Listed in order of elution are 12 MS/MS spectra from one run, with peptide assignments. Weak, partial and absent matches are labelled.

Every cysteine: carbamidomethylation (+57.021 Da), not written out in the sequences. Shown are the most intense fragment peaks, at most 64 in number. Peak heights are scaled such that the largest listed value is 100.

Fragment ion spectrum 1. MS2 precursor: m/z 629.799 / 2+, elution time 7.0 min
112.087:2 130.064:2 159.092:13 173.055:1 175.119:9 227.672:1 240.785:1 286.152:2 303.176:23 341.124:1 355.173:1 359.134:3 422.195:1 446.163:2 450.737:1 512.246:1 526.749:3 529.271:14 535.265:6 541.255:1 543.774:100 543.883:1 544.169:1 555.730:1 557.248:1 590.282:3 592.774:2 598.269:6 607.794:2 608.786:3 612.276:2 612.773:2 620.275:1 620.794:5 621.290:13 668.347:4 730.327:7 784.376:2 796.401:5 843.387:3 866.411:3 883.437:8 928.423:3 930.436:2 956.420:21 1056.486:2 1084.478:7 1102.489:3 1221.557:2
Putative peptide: GDWSQRPEQR, confident
Explained intensity: 84%
Bonds covered: 6 of 9
Protein: Lymphocyte-specific protein 1 (LSP1, P33241)
Species: Homo sapiens
Peak annotations:
| m/z | ion |
|---|---|
| 112.09 | immonium R-NH3 |
| 159.09 | immonium W |
| 173.06 | b2 |
| 175.12 | y1 |
| 286.15 | y2-NH3 |
| 303.18 | y2 |
| 341.12 | b3-H2O |
| 359.13 | b3 |
| 446.16 | b4 |
| 450.74 | y7++ |
| 512.25 | y4-NH3 |
| 529.27 | y4 |
| 535.27 | y8-NH3++ |
| 543.77 | y8++ |
| 592.77 | y9-NH3++ |
| 620.79 | precursor-H2O++ |
| 621.29 | precursor-NH3++ |
| 668.35 | y5-NH3 |
| 730.33 | b6 |
| 796.40 | y6-NH3 |
| 883.44 | y7-NH3 |
| 928.42 | a8 |
| 956.42 | b8 |
| 1056.49 | a9 |
| 1084.48 | b9 |

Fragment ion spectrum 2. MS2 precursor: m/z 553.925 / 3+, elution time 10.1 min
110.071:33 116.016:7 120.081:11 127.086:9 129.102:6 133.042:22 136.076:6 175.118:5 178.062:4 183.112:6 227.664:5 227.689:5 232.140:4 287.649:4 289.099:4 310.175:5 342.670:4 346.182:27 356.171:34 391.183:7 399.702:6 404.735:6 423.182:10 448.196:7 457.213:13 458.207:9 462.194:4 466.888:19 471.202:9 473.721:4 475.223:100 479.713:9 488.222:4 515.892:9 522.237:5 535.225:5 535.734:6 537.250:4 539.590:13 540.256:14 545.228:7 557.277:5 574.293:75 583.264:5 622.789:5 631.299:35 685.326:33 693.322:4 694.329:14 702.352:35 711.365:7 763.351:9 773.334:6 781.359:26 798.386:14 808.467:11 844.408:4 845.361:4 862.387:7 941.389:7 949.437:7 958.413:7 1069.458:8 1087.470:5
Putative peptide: FAHPSK[+43.0058]SCQVENGR, probable
Explained intensity: 69%
Bonds covered: 10 of 13
Protein: Muscleblind-like protein 1 (MBNL1, Q9NR56)
Species: Homo sapiens
Peak annotations:
| m/z | ion |
|---|---|
| 110.07 | immonium H |
| 120.08 | immonium F |
| 133.04 | immonium C(cam) |
| 175.12 | y1 |
| 232.14 | y2 |
| 287.65 | y5++ |
| 342.67 | y6-H2O++ |
| 346.18 | y3 |
| 356.17 | b3 |
| 391.18 | b7-NH3++ |
| 399.70 | b7++ |
| 423.18 | y7-NH3++ |
| 457.21 | y4-H2O |
| 471.20 | b8-NH3++ |
| 475.22 | y4 |
| 479.71 | b8++ |
| 522.24 | b5-H2O |
| 535.23 | b9-NH3++ |
| 540.26 | b5 |
| 574.29 | y5 |
| 685.33 | y6-NH3 |
| 694.33 | b6-NH3 |
| 702.35 | y6 |
| 711.37 | b6 |
| 781.36 | b7-NH3 |
| 798.39 | b7 |
| 845.36 | y7-NH3 |
| 862.39 | y7 |
| 941.39 | b8-NH3 |
| 958.41 | b8 |
| 1069.46 | b9-NH3 |

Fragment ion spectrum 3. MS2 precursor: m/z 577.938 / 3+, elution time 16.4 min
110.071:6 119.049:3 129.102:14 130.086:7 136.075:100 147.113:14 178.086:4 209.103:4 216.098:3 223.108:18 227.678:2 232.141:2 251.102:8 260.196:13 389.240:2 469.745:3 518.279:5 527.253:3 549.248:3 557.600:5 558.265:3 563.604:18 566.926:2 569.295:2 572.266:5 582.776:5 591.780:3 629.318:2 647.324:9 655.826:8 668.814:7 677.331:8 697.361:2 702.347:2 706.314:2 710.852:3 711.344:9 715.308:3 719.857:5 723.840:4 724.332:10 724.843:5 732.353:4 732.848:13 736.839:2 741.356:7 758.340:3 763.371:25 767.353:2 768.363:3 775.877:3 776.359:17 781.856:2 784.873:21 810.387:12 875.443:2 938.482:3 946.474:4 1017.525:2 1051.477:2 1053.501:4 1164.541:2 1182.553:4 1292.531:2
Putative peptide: YSQK[+43.0058]EDKYEEEIK, probable
Explained intensity: 67%
Bonds covered: 12 of 12
Protein: Tropomyosin alpha-3 chain (TPM3, P06753)
Species: Homo sapiens
Peak annotations:
| m/z | ion |
|---|---|
| 129.10 | y1-H2O |
| 130.09 | y1-NH3 |
| 136.08 | immonium Y |
| 147.11 | y1 |
| 216.10 | internal SQ |
| 223.11 | a2 |
| 251.10 | b2 |
| 260.20 | y2 |
| 389.24 | y3 |
| 469.75 | y7++ |
| 518.28 | y4 |
| 527.25 | y8++ |
| 572.27 | precursor-NH3+++ |
| 582.78 | y9-H2O++ |
| 591.78 | y9++ |
| 629.32 | y5-H2O |
| 647.32 | y5 |
| 668.81 | y10-NH3++ |
| 677.33 | y10++ |
| 732.35 | y11-H2O++ |
| 732.85 | y11-NH3++ |
| 741.36 | y11++ |
| 775.88 | y12-H2O++ |
| 776.36 | y12-NH3++ |
| 784.87 | y12++ |
| 810.39 | y6 |
| 938.48 | y7 |
| 1053.50 | y8 |
| 1164.54 | y9-H2O |
| 1182.55 | y9 |

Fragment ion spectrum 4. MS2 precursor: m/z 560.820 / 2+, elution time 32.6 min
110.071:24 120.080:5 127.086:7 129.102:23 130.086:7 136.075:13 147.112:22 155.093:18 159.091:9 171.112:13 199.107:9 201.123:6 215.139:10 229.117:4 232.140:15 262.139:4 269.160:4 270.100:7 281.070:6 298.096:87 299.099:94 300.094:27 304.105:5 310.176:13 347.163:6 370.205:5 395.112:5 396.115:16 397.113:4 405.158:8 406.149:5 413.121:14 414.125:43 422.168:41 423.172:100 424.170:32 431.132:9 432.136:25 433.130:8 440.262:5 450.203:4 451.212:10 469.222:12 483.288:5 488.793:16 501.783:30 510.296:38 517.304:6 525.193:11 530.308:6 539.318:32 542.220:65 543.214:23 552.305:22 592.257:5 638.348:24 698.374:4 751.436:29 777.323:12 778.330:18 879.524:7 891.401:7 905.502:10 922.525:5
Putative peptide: TPK[+43.0058]ISQLYK, probable
Explained intensity: 23%
Bonds covered: 7 of 8
Protein: Myeloid cell nuclear differentiation antigen (MNDA, P41218)
Species: Homo sapiens
Peak annotations:
| m/z | ion |
|---|---|
| 129.10 | y1-H2O |
| 130.09 | y1-NH3 |
| 136.08 | immonium Y |
| 147.11 | y1 |
| 171.11 | a2 |
| 199.11 | b2 |
| 310.18 | y2 |
| 370.21 | b3 |
| 483.29 | b4 |
| 501.78 | y8-NH3++ |
| 510.30 | y8++ |
| 552.31 | precursor-NH3++ |
| 638.35 | y5 |
| 698.37 | b6 |
| 751.44 | y6 |
| 905.50 | y7-NH3 |
| 922.53 | y7 |

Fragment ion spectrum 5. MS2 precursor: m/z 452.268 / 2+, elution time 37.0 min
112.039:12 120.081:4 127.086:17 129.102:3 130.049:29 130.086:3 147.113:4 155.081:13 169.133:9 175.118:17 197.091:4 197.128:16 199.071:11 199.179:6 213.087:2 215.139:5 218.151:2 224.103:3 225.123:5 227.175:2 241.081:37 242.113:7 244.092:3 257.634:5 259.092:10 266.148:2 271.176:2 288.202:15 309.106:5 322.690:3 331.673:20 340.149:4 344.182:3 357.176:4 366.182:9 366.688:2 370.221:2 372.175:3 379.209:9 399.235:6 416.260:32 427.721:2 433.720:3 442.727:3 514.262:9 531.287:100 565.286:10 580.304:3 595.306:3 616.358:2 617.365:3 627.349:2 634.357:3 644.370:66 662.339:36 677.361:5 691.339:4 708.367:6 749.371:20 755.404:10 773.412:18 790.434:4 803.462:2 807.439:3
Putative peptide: LLLK[+43.0058]DMK, unlikely; alternatively LIGFTPGAK, unlikely
Peak annotations (best match):
| m/z | ion |
|---|---|
| 129.10 | y1-H2O |
| 130.09 | y1-NH3 |
| 147.11 | y1 |
| 199.18 | a2 |
| 227.18 | b2 |
| 677.36 | y5 |
| 773.41 | y6-NH3 |
| 790.43 | y6 |

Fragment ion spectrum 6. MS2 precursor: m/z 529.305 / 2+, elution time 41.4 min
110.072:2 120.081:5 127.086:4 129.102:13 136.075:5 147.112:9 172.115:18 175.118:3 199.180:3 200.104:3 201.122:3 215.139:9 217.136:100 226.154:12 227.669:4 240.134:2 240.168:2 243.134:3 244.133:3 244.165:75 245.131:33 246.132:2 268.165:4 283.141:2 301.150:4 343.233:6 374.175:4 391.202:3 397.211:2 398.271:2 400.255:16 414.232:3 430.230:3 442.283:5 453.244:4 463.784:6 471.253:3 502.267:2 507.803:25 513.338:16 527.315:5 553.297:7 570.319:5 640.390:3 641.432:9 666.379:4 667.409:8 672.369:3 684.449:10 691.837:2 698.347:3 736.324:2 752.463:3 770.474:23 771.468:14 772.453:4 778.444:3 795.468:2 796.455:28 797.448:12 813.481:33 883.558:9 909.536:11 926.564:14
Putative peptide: MLEK[+43.0058]LGVPK, probable
Explained intensity: 65%
Bonds covered: 8 of 8
Protein: Allograft inflammatory factor 1 (AIF1, P55008)
Species: Homo sapiens
Peak annotations:
| m/z | ion |
|---|---|
| 129.10 | y1-H2O |
| 147.11 | y1 |
| 215.14 | internal LE-CO |
| 217.14 | a2 |
| 226.15 | y2-H2O |
| 243.13 | internal LE |
| 244.17 | y2 |
| 245.13 | b2 |
| 283.14 | internal EK[+43.0058]-H2O |
| 301.15 | internal EK[+43.0058] |
| 343.23 | y3 |
| 374.18 | b3 |
| 400.26 | y4 |
| 414.23 | internal LEK[+43.0058] |
| 463.78 | y8++ |
| 471.25 | internal EK[+43.0058]LG |
| 513.34 | y5 |
| 527.32 | internal LEK[+43.0058]L |
| 667.41 | y6-NH3 |
| 698.35 | b6-NH3 |
| 795.47 | y7-H2O |
| 796.46 | y7-NH3 |
| 813.48 | y7 |
| 909.54 | y8-NH3 |
| 926.56 | y8 |

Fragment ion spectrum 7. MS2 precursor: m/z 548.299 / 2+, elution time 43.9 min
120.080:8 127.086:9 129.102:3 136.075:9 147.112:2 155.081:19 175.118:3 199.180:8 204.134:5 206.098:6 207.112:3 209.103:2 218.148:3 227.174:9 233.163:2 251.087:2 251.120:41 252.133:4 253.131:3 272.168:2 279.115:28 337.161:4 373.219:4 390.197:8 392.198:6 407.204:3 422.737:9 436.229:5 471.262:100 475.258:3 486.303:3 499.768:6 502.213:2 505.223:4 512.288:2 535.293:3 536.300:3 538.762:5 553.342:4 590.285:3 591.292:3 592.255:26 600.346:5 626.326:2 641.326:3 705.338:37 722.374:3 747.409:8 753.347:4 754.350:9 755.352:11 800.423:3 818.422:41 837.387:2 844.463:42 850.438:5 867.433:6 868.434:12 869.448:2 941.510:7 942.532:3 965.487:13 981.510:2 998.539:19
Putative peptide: PGPPFNITPR, confident
Explained intensity: 41%
Bonds covered: 9 of 9
Peak annotations:
| m/z | ion |
|---|---|
| 120.08 | immonium F |
| 127.09 | a2 |
| 155.08 | b2 |
| 175.12 | y1 |
| 252.13 | b3 |
| 272.17 | y2 |
| 373.22 | y3 |
| 422.74 | y7++ |
| 471.26 | y8++ |
| 486.30 | y4 |
| 499.77 | y9++ |
| 600.35 | y5 |
| 747.41 | y6 |
| 844.46 | y7 |
| 941.51 | y8 |
| 981.51 | y9-NH3 |
| 998.54 | y9 |

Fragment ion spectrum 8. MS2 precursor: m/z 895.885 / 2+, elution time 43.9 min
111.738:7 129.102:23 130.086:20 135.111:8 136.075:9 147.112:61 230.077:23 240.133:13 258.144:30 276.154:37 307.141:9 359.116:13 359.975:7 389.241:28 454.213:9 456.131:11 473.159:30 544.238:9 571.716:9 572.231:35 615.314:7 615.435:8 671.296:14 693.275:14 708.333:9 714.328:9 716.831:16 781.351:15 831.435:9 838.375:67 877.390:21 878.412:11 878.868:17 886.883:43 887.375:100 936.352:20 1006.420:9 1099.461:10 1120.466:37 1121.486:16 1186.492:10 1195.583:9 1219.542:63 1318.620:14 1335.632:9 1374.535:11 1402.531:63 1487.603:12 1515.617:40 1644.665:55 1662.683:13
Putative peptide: DNENVVNEYSSELEK with a sodium ion in place of a proton (+21.982 Da) (unlocalised), probable
Protein: Fibrinogen beta chain (FGB, P02675)
Species: Homo sapiens
Peak annotations:
| m/z | ion |
|---|---|
| 129.10 | y1-H2O |
| 130.09 | y1-NH3 |
| 136.08 | immonium Y |
| 147.11 | y1 |
| 230.08 | b2 |
| 258.14 | y2-H2O |
| 276.15 | y2 |
| 359.12 | b3 |
| 389.24 | y3 |
| 456.13 | b4-NH3 |
| 473.16 | b4 |
| 544.24 | a5 |
| 572.23 | b5 |
| 671.30 | b6 |
| 714.33 | y6 |
| 716.83 | y12++ |
| 781.35 | y13++ |
| 838.38 | y14++ |
| 877.39 | y7 |
| 886.88 | precursor-H2O++ |
| 887.38 | precursor-NH3++ |
| 1006.42 | y8 |
| 1120.47 | y9 |
| 1219.54 | y10 |
| 1318.62 | y11 |
| 1374.54 | a12 |
| 1402.53 | b12 |
| 1515.62 | b13 |
| 1644.67 | b14 |

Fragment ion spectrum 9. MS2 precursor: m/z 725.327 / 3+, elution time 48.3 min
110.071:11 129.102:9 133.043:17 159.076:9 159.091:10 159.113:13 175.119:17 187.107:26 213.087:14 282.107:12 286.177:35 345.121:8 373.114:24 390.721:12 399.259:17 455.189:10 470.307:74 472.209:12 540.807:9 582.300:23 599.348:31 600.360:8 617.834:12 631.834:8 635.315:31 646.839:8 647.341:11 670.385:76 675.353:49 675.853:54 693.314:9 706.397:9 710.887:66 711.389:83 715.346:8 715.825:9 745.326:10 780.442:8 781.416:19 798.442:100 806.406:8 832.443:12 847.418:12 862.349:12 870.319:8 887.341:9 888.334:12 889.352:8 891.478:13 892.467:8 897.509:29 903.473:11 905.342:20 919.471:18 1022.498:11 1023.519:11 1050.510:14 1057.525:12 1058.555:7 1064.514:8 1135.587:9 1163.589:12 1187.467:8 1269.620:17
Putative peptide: DAGGK[+43.0058]SWCPDCVQAEPVVR, probable
Explained intensity: 45%
Bonds covered: 9 of 18
Protein: Thioredoxin domain-containing protein 17 (TXNDC17, Q9BRA2)
Species: Homo sapiens
Peak annotations:
| m/z | ion |
|---|---|
| 133.04 | immonium C(cam) |
| 159.08 | a2 |
| 159.09 | immonium W |
| 175.12 | y1 |
| 213.09 | internal PD |
| 373.11 | internal CPD |
| 390.72 | y7-H2O++ |
| 455.19 | b5-NH3 |
| 470.31 | y4 |
| 472.21 | b5 |
| 599.35 | y5 |
| 635.32 | y11++ |
| 670.39 | y6 |
| 745.33 | b7 |
| 780.44 | y7-H2O |
| 781.42 | y7-NH3 |
| 798.44 | y7 |
| 887.34 | b8-H2O |
| 888.33 | b8-NH3 |
| 897.51 | y8 |
| 905.34 | b8 |
| 1269.62 | y11 |

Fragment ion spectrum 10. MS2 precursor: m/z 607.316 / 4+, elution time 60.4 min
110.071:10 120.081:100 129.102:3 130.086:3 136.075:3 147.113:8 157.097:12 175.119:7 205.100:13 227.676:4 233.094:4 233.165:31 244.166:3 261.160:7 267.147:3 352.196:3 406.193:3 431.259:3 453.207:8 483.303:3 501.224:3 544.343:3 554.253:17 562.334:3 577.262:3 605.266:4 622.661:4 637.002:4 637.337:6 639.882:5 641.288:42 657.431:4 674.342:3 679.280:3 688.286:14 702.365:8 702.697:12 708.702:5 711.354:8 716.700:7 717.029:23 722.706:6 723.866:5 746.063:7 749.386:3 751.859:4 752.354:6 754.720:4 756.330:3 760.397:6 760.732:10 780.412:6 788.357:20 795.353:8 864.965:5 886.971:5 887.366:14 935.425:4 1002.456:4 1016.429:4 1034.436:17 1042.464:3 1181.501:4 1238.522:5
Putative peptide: FLQEHGSDSFLAEHK[+43.0058]LLGNIK, likely
Peak annotations:
| m/z | ion |
|---|---|
| 110.07 | immonium H |
| 120.08 | immonium F |
| 129.10 | y1-H2O |
| 130.09 | y1-NH3 |
| 147.11 | y1 |
| 233.17 | a2 |
| 261.16 | b2 |
| 431.26 | y4 |
| 483.30 | y8++ |
| 501.22 | b9++ |
| 544.34 | y5 |
| 637.00 | y17+++ |
| 637.34 | y17+++ isotope |
| 639.88 | y11++ |
| 657.43 | y6 |
| 722.71 | y19+++ |
| 760.40 | y20+++ |
| 760.73 | b20+++ |

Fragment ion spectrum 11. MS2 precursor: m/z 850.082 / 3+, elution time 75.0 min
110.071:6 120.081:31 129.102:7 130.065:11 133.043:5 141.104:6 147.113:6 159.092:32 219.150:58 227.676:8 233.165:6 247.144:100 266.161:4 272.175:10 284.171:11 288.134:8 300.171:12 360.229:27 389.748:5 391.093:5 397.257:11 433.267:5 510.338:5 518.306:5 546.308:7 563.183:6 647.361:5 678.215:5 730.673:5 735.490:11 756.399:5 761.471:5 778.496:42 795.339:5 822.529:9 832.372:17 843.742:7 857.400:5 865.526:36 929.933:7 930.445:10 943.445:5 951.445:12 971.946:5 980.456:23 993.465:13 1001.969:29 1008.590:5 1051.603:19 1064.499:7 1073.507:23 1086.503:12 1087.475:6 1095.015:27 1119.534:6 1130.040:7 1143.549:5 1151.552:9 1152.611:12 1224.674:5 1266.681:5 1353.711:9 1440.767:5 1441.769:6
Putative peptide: VFIWTCDDASSNTWSPK[+43.0058]LLHK, probable
Explained intensity: 72%
Bonds covered: 15 of 20
Protein: Protein SEC13 homolog (SEC13, P55735)
Species: Homo sapiens
Peak annotations:
| m/z | ion |
|---|---|
| 110.07 | immonium H |
| 120.08 | immonium F |
| 129.10 | y1-H2O |
| 133.04 | immonium C(cam) |
| 147.11 | y1 |
| 159.09 | immonium W |
| 219.15 | a2 |
| 247.14 | b2 |
| 266.16 | y2-H2O |
| 272.18 | internal IW-CO |
| 284.17 | y2 |
| 288.13 | internal WT |
| 300.17 | internal IW |
| 360.23 | b3 |
| 389.75 | y6++ |
| 391.09 | internal CDD |
| 397.26 | y3 |
| 433.27 | y7++ |
| 510.34 | y4 |
| 546.31 | b4 |
| 647.36 | b5 |
| 756.40 | y13++ |
| 761.47 | y6-NH3 |
| 778.50 | y6 |
| 865.53 | y7 |
| 951.45 | y16++ |
| 993.47 | y17-NH3++ |
| 1001.97 | y17++ |
| 1051.60 | y8 |
| 1086.50 | y18-NH3++ |
| 1095.02 | y18++ |
| 1151.55 | y19++ |
| 1266.68 | y10 |
| 1353.71 | y11 |
| 1440.77 | y12 |
| 1441.77 | y12 isotope |

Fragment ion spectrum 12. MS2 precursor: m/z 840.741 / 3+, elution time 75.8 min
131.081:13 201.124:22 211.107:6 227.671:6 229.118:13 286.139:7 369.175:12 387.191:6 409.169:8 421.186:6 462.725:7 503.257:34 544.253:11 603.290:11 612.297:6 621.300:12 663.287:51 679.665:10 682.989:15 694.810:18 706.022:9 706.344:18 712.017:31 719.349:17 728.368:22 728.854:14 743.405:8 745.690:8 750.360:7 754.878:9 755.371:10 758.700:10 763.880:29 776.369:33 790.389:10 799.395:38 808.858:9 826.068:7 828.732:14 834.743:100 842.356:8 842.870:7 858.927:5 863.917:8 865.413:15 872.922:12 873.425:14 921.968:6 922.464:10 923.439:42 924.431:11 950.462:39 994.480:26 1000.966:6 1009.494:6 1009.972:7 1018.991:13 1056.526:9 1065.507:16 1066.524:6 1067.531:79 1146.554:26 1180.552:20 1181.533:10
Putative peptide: EVGTPHGIILDSVDAAFICPGSSR + a sodium ion in place of a proton (+21.982 Da) (site open), probable
Protein: Hemopexin (HPX, P02790)
Species: Homo sapiens
Peak annotations:
| m/z | ion |
|---|---|
| 201.12 | a2 |
| 211.11 | b2-H2O |
| 229.12 | b2 |
| 286.14 | b3 |
| 369.18 | b4-H2O |
| 387.19 | b4 |
| 503.26 | y5 |
| 603.29 | b6-H2O |
| 612.30 | b12-H2O++ |
| 621.30 | b6 |
| 663.29 | y6 |
| 719.35 | b14-H2O++ |
| 728.37 | b14++ |
| 754.88 | b15-H2O++ |
| 763.88 | b15++ |
| 776.37 | y7 |
| 790.39 | b16-H2O++ |
| 799.40 | b16++ |
| 808.86 | y15++ |
| 834.74 | precursor-H2O+++ |
| 863.92 | b17-H2O++ |
| 865.41 | y16++ |
| 872.92 | b17++ |
| 873.43 | b17++ isotope |
| 921.97 | y17++ |
| 922.46 | y17++ isotope |
| 923.44 | y8 |
| 950.46 | y18++ |
| 994.48 | y9 |
| 1009.49 | b19++ |
| 1009.97 | y19-H2O++ |
| 1018.99 | y19++ |
| 1065.51 | y10 |
| 1067.53 | y20++ |
| 1146.55 | y22++ |
| 1180.55 | y11 |

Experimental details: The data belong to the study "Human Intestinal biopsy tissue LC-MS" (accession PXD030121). Species of origin: Homo sapiens. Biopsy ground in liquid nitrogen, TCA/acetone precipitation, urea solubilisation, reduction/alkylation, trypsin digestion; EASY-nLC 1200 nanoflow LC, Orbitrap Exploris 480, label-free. Conditions of this sample: material: colon biopsy tissue; clinical group: severe ulcerative colitis; treatment: none (no infliximab history). The enzyme used for digestion was trypsin. Spectra from Orbitrap Exploris 480, fragmentation method HCD.